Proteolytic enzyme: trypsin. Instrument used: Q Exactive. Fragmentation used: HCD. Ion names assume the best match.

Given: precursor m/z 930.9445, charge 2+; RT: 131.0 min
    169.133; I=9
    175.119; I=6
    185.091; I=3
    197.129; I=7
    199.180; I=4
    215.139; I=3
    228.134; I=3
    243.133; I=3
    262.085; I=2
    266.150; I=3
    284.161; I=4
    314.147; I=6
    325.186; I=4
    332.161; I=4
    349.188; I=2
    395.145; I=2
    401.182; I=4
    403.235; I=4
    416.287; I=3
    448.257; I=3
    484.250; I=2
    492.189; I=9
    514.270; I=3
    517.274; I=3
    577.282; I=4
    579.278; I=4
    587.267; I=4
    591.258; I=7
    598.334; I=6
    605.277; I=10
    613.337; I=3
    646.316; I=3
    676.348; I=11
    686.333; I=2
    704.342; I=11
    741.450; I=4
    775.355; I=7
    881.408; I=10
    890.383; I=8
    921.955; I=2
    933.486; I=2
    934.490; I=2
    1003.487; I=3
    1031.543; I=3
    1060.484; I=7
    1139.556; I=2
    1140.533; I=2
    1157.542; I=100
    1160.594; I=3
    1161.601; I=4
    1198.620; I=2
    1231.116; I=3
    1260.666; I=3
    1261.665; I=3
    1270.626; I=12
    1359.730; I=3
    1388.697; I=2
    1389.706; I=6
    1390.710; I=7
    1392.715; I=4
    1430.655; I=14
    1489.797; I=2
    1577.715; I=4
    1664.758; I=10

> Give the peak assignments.
ion	m/z
a2+	169.13
y1+	175.12
internal-PS	185.09
b2+	197.13
b3-H2O+	266.15
b3+	284.16
internal-PSF-H2O	314.15
internal-PSF	332.16
y3-NH3+	401.18
internal-PSFC(+57.02)	492.19
y4+	517.27
y10++	579.28
b5+	591.26
internal-PSFC(+57.02)L	605.28
y5+	646.32
a6+	676.35
b6-H2O+	686.33
b6+	704.34
y6+	775.36
y15++	881.41
y7+	890.38
y9+	1060.48
y10+	1157.54
y11+	1270.63
y12+	1430.66
y13+	1577.72
y14+	1664.76

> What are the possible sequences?
VPSFC(+57.02)LPGIDEEVNER, 0.99

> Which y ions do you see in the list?
y1, y4, y5, y6, y7, y9, y10, y11, y12, y13, y14 and y15.